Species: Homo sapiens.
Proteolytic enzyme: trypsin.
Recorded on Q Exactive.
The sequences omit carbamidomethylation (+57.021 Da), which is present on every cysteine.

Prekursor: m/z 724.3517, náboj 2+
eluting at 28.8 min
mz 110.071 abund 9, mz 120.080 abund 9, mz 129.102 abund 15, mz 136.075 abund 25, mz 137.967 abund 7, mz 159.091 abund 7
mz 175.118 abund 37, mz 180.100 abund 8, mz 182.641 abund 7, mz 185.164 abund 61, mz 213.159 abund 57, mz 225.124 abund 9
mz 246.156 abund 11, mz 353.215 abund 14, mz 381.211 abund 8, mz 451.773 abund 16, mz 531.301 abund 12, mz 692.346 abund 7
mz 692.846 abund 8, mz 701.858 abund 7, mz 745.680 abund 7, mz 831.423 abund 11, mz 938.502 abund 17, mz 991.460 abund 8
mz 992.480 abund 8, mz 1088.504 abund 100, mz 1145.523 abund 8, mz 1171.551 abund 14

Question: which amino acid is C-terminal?
R, arginine.

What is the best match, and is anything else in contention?
VIM[+15.9949]PCNWWVAR (99%)

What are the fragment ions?
- 159.091: imm. W
- 175.118: y1
- 185.164: a2
- 213.159: b2
- 246.156: y2
- 531.301: y4
- 692.346: p-CH4SO 2+
- 692.846: p-CH4SO 2+ iso1
- 831.423: y6
- 991.460: y7
- 1088.504: y8

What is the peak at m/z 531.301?
m/z 531.301 is assigned as y4, that is, the last 4 residues (WVAR), charge 1+.